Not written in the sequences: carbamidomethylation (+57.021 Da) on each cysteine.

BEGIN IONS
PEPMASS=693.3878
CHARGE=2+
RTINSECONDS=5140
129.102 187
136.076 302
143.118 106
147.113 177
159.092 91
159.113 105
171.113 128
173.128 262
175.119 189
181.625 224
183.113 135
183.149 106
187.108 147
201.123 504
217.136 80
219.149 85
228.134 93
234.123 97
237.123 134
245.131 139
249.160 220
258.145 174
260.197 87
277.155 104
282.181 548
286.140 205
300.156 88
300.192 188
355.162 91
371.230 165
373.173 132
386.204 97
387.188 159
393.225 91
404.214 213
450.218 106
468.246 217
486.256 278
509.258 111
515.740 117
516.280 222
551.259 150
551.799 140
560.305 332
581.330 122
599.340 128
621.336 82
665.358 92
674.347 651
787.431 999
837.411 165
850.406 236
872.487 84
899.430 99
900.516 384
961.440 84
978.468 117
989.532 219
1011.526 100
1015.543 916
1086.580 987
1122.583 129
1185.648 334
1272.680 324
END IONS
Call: ISVADIINGVQEK
ID confidence: 0.99
Modified residues: none
Calculated mass: 1384.7562 Da
Precursor mass error: +3.5 ppm
Share of listed intensity explained: 69%
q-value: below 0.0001
Protein match: Alpha-1,6-mannosylglycoprotein 6-beta-N-acetylglucosaminyltransferase A (MGAT5, P97259)
Location: 131-143
Organism: Cricetulus griseus
Interpreted peaks:
m/z 129.102: y1-H2O
m/z 143.118: internal-VA-CO
m/z 147.113: y1
m/z 159.113: internal-SV-CO
m/z 171.113: internal-VA
m/z 173.128: a2
m/z 183.113: b2-H2O
m/z 187.108: internal-SV
m/z 201.123: b2
m/z 228.134: internal-IN
m/z 258.145: y2-H2O
m/z 282.181: b3-H2O
m/z 286.140: internal-VAD
m/z 300.156: internal-ADI
m/z 300.192: b3
m/z 371.230: b4
m/z 373.173: internal-SVAD
m/z 386.204: y3-H2O
m/z 387.188: y3-NH3
m/z 404.214: y3
m/z 468.246: b5-H2O
m/z 486.256: b5
m/z 560.305: y5
m/z 581.330: b6-H2O
m/z 599.340: b6
m/z 674.347: y6
m/z 787.431: y7
m/z 900.516: y8
m/z 1015.543: y9
m/z 1086.580: y10
m/z 1185.648: y11
m/z 1272.680: y12

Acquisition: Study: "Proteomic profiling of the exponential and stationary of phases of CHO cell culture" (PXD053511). Source organism: Cricetulus griseus. The sample: strain: CHO-K1GS (non-antibody producing); material: cell pellet; medium: CD FortiCHO with 4 mM L-glutamine; treatment: cycloheximide before harvest; dose: 100 µg/ml for 5 min; time: 96 h (exponential phase). The digest was prepared with trypsin. The fragmentation method was HCD, and the measurements were made on Orbitrap Eclipse.